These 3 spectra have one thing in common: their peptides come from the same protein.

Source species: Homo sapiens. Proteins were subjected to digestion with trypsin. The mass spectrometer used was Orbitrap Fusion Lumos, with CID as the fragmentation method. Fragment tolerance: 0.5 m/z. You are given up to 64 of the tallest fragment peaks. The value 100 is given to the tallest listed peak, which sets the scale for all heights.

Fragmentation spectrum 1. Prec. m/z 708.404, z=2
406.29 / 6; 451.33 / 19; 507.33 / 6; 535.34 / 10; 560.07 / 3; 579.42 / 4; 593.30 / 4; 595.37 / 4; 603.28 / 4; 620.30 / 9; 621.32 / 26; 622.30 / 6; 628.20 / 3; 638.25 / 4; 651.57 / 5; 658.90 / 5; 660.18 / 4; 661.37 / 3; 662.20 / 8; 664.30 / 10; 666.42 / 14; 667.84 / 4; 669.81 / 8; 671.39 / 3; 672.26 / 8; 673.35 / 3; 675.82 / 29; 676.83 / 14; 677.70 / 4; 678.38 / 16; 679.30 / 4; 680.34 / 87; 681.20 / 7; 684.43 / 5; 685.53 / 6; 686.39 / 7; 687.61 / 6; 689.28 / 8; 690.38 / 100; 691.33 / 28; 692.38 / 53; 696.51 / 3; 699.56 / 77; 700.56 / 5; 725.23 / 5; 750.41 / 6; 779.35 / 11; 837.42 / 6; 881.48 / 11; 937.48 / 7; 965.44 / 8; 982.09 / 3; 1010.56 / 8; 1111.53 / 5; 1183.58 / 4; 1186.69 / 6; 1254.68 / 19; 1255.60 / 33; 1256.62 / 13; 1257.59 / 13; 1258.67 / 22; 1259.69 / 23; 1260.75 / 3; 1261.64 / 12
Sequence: [TMTpro]-TESQSQK[TMTpro], probability 98%
Marked peaks: {"b1": 406.29, "y1": 451.33, "a2": 507.33, "b2": 535.34, "y2": 579.42, "b3": 622.30, "y3": 666.42, "p-H2O(2+)": 699.56, "b4": 750.41, "b5": 837.42, "y5": 881.48, "a6": 937.48, "b6": 965.44, "y6": 1010.56}

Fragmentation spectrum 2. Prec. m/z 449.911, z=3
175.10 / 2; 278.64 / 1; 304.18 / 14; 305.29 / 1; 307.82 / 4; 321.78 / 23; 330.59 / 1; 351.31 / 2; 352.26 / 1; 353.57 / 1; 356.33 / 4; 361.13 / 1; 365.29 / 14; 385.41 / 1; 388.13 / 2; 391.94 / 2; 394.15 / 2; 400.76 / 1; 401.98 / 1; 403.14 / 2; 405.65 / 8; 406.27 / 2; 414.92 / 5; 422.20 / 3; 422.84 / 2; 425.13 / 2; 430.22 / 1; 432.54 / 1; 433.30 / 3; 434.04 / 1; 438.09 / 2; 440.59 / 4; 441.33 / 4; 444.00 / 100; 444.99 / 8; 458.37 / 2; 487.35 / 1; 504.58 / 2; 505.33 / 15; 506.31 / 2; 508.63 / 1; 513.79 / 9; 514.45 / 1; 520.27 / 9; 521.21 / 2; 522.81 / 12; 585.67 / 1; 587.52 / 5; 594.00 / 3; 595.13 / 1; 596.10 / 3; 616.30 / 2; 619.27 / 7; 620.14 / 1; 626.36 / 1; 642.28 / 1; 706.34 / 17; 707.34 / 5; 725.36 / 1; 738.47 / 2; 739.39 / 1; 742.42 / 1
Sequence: [TMTpro]-SLHSVSEER, probability 99%
Marked peaks: {"y1": 175.10, "y2": 304.18, "b3(2+)": 321.78, "b4-H2O(2+)": 356.33, "b4(2+)": 365.29, "b5(2+)": 414.92, "y7(2+)": 422.20, "y3": 433.30, "p-H2O(3+)": 444.00, "b2": 505.33, "b2 M+1": 506.31, "b7-H2O(2+)": 513.79, "y4": 520.27, "y4 M+1": 521.21, "b7(2+)": 522.81, "b8(2+)": 587.52, "y5": 619.27, "y5 M+1": 620.14, "y6": 706.34, "y6 M+1": 707.34}

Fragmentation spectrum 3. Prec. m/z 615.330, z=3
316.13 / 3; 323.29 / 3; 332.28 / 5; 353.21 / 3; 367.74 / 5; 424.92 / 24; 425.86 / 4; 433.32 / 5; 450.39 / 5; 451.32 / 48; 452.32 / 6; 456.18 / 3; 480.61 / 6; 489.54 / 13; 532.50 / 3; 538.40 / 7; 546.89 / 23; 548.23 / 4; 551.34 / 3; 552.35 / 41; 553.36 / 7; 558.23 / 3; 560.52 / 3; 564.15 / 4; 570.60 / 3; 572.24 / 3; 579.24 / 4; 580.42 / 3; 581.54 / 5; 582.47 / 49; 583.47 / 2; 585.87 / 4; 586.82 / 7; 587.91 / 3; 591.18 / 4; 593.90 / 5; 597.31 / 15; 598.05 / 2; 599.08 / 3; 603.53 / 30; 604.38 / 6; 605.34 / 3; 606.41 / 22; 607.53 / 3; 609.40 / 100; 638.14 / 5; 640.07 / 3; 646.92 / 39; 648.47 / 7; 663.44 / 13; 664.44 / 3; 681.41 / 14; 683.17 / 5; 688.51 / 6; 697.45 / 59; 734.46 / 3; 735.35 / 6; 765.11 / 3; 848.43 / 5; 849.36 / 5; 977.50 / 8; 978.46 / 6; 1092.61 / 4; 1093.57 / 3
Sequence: [TMTpro]-QMGNLEDAETK[TMTpro], probability 99%
Marked peaks: {"b5(2+)": 424.92, "y1": 451.32, "y1 M+1": 452.32, "b6(2+)": 489.54, "b7(2+)": 546.89, "y2": 552.35, "y2 M+1": 553.36, "b8(2+)": 582.47, "y8-H2O(2+)": 603.53, "p-H2O(3+)": 609.40, "b9(2+)": 646.92, "y3-H2O": 663.44, "y3": 681.41, "b10(2+)": 697.45, "y4-H2O": 734.46, "b4": 735.35, "b5": 848.43, "b6": 977.50}

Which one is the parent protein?
Protein ELYS (AHCTF1, Q8WYP5).